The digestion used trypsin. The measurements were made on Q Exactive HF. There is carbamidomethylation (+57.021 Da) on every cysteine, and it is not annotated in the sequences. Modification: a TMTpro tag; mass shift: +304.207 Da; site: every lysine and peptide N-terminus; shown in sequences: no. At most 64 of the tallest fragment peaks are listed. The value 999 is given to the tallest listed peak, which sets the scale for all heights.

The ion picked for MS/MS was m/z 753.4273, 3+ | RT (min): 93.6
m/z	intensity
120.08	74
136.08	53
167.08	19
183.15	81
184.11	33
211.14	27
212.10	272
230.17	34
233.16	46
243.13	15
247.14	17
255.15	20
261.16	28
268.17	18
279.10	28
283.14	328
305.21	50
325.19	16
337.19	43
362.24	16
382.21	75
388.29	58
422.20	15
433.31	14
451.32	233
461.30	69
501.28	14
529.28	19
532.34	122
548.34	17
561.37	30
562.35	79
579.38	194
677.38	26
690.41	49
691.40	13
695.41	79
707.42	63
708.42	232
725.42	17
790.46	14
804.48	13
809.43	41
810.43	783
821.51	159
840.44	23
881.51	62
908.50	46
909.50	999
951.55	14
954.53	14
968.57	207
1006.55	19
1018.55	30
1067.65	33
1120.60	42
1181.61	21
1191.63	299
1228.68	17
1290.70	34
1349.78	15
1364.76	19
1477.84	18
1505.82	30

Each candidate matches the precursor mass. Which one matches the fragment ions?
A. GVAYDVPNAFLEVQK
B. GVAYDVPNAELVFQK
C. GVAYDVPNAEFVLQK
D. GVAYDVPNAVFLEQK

Answer: D (GVAYDVPNAVFLEQK).

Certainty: 0.99
Peaks accounted for: b6 at 909.50; b5 at 810.43; PNA internal at 283.14; b9 at 1191.63; PN internal at 212.10; y1 at 451.32; y3 at 708.42; y5 at 968.57; y2 at 579.38; y4 at 821.51; b3 at 532.34; y2-NH3 at 562.35; b4 at 695.41; VPNA internal at 382.21; Imm-F at 120.08; b2 at 461.30; a6 at 881.51; Imm-Y at 136.08; intact tag at 305.21; y3-H2O at 690.41; FL-CO internal at 233.16; b8 at 1120.60; b10 at 1290.70; PN-CO internal at 184.11; y6 at 1067.65; y2-H2O at 561.37; YD internal at 279.10; FL internal at 261.16; b7 at 1006.55; PNAVF internal at 529.28; VF internal at 247.14; b1 at 362.24; y9 at 1349.78; LE internal at 243.13; a2 at 433.31; y5-NH3 at 951.55; y3-NH3 at 691.40; y4-NH3 at 804.48